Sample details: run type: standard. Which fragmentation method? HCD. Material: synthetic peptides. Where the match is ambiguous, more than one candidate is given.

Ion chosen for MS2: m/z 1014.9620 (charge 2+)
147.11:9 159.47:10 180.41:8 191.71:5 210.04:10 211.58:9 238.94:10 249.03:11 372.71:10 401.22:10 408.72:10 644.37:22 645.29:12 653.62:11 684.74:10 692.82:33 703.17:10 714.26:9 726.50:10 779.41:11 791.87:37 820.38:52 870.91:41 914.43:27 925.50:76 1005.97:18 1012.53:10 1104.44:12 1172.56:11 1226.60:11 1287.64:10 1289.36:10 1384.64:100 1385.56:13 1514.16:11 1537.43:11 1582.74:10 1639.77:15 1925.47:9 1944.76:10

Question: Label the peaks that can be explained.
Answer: 147.11 y_1, 644.37 y_6, 925.50 y_9, 1012.53 y_10, 1172.56 y_11, 1384.64 y_13, 692.82 y_13²⁺, 1582.74 y_15, 791.87 y_15²⁺, 1639.77 y_16, 820.38 y_16²⁺, 870.91 y_17²⁺, 914.43 y_18²⁺, 645.29 b_7, 1104.44 b_11, 1385.56 b_14, 1005.97 precursor-H2O²⁺

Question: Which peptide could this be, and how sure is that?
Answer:
#1 NSSTGPTPDC[Carbamidomethyl]SPPSPDTALK, 99%

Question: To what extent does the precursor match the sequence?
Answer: Calculated m/z 1014.9626 implies an error of -0.6 ppm.

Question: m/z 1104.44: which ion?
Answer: At m/z 1104.44 the ion is b_11, which denotes the first 11 residues (NSSTGPTPDCS), charge 1+.

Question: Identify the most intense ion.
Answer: m/z 1384.64 represents y_13, namely the last 13 residues (PDCSPPSPDTALK), charge 1+.

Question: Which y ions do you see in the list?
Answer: y1, y6, y9, y10, y11, y13, y15, y16, y17 and y18.